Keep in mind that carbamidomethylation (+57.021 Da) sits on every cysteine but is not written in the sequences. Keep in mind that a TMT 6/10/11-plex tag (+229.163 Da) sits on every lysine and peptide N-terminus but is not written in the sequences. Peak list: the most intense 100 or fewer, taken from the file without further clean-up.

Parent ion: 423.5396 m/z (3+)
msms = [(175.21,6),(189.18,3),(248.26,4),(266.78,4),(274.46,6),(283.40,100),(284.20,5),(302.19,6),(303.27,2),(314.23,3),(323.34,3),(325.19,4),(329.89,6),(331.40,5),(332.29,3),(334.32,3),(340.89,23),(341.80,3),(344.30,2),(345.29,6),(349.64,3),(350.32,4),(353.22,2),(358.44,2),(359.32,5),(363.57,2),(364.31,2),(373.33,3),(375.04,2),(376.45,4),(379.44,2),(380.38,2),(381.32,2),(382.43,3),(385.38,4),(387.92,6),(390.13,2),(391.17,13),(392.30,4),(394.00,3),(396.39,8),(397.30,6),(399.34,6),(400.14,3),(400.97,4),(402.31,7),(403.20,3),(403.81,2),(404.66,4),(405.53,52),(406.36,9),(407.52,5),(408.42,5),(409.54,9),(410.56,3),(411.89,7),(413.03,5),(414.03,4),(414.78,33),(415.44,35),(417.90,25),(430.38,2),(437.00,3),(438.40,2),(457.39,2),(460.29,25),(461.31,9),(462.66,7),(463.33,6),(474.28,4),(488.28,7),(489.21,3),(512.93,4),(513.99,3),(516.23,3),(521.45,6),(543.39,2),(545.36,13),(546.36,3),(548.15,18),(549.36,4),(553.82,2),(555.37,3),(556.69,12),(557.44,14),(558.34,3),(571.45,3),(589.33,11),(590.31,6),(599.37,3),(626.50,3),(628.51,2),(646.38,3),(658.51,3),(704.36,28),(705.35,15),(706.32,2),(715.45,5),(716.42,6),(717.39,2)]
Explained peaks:
m/z 175.21: y1
m/z 283.40: y4^2
m/z 340.89: y5^2
m/z 345.29: b1
m/z 405.53: y6^2
m/z 417.90: p-H2O^3
m/z 460.29: b2
m/z 461.31: b2 iso1
m/z 548.15: b7^2
m/z 589.33: b3
m/z 704.36: b4
m/z 705.35: b4 iso1
Best hit: DDEDSFRR
Match probability: 95%
Molecular formula: C49[13C]4H82N15[15N]O20
Calculated mass: 1267.5996 Da
Precursor error: -2.1 ppm
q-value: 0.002
Taxon: Homo sapiens
Measured neutral mass: 1267.597 Da

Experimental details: Source organism: Homo sapiens. The sample was digested using trypsin. Instrument: Orbitrap Fusion Lumos, CID. MS2 resolution: low (0.5 m/z tolerance).